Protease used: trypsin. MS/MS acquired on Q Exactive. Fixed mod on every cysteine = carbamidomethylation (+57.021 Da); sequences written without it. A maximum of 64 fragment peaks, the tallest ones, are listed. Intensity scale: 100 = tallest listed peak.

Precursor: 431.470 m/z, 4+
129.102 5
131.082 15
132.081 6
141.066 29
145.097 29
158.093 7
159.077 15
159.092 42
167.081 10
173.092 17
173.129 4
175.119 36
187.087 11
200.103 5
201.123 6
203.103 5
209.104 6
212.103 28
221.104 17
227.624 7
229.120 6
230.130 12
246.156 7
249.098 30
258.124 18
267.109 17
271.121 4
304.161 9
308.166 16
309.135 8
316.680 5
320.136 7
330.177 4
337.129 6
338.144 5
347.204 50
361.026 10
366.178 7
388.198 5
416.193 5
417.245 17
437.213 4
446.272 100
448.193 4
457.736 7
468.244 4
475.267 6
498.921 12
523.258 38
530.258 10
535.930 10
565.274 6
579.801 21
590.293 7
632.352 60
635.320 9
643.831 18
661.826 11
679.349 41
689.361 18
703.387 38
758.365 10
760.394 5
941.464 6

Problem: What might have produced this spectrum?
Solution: VEHAQIMRPEDIER, 99%

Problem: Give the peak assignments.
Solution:
| m/z | ion |
|---|---|
| 158.093 | y1-17 |
| 175.119 | y1 |
| 201.123 | a2 |
| 229.120 | b2 |
| 258.124 | y4-17^2+ |
| 304.161 | y2 |
| 320.136 | internal-EHA-18 |
| 338.144 | internal-EHA |
| 366.178 | b3 |
| 417.245 | y3 |
| 437.213 | b4 |
| 457.736 | y7^2+ |
| 498.921 | y12^3+ |
| 523.258 | y8^2+ |
| 565.274 | b5 |
| 579.801 | y9^2+ |
| 635.320 | y10-17^2+ |
| 643.831 | y10^2+ |
| 679.349 | y11^2+ |
| 758.365 | y6 |

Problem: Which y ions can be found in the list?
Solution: y1, y2, y3, y6, y7, y8, y9, y10, y11 and y12.

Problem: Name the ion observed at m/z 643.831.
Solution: That's y10^2+ at m/z 643.831, in other words the last 10 residues (QIMRPEDIER), charge 2+.

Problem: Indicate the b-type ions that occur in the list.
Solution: b2, b3, b4 and b5.

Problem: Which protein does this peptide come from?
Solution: Lipoprotein (MXAN_0659, Q1DEJ6), residues 430 to 443.